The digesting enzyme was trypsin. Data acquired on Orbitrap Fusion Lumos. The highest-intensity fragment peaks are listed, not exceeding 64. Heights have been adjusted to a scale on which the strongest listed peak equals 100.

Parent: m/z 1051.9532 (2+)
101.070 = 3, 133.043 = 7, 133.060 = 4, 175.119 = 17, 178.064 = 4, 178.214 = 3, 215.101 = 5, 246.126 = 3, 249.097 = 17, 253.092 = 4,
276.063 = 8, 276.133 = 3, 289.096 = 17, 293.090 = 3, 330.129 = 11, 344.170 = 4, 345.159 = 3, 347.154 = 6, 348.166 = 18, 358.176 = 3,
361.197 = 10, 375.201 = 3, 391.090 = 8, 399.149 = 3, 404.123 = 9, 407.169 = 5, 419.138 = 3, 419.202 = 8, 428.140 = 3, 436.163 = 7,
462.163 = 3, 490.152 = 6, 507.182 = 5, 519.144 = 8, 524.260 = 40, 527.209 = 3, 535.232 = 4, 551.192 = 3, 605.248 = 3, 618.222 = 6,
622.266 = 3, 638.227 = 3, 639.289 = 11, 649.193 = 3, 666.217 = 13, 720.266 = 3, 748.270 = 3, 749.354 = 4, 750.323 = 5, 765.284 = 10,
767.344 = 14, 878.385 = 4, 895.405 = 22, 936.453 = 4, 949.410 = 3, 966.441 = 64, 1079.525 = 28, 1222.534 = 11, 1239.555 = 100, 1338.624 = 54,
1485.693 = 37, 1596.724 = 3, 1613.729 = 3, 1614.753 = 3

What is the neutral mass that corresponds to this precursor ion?
(m/z − 1.00728) × 2 = 2101.892 Da.

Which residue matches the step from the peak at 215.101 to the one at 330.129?
The gap is 115.028, which matches aspartate (D), residue mass 115.027.

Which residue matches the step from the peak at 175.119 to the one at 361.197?
A difference of 186.078 is observed; it matches tryptophan (W), residue mass 186.079.

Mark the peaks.
175.12 = y_1, 361.20 = y_2, 524.26 = y_3, 639.29 = y_4, 767.34 = y_5, 895.41 = y_6, 966.44 = y_7, 1079.53 = y_8, 1239.56 = y_9, 1338.62 = y_10, 1485.69 = y_11, 215.10 = b_2, 330.13 = b_3, 618.22 = b_5, 765.28 = b_6, 344.17 = y_2-NH3, 622.27 = y_4-NH3, 750.32 = y_5-NH3, 878.39 = y_6-NH3, 949.41 = y_7-NH3, 1222.53 = y_9-NH3, 1596.72 = y_12-NH3, 276.06 = DC[Carbamidomethyl] internal, 276.13 = QF internal, 289.10 = C[Carbamidomethyl]Q internal, 345.16 = C[Carbamidomethyl]IA internal, 375.20 = QFV internal, 391.09 = DDC[Carbamidomethyl] internal, 404.12 = DC[Carbamidomethyl]Q internal, 436.16 = C[Carbamidomethyl]QF internal, 535.23 = C[Carbamidomethyl]QFV internal, 551.19 = DC[Carbamidomethyl]QF internal, 101.07 = immonium Q, 133.04 = immonium C(cam)

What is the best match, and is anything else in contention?
  VDDC[Carbamidomethyl]QFVC[Carbamidomethyl]IAQQDYWR, 0.99

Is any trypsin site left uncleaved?
No missed sites.

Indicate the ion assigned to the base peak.
The m/z 1239.555 peak is y_9, meaning the last 9 residues (CIAQQDYWR), charge 1+.

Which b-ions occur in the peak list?
b2, b3, b5 and b6.

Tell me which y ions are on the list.
y1, y2, y3, y4, y5, y6, y7, y8, y9, y10 and y11.